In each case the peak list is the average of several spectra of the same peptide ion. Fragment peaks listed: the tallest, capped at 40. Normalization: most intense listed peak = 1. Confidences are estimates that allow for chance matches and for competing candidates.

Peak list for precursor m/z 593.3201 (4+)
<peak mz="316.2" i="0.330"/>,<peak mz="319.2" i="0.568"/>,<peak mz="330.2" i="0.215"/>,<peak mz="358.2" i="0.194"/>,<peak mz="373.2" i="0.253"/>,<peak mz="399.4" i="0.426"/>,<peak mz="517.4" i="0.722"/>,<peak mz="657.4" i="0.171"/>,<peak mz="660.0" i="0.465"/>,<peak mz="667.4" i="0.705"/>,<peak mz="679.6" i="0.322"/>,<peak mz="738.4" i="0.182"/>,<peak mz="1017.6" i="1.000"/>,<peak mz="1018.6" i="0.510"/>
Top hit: IEEVLTLALQNEPSGMQVVTAK
Confidence: about even
Interpreted peaks:
1017.6 y10
517.4 y5
667.4 b6-H2O
319.2 y3
1018.6 y10 13C
657.4 a6

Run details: The sample derives from Escherichia coli. Precursors were fragmented using HCD. Expect fragment mass errors of up to 0.5 m/z.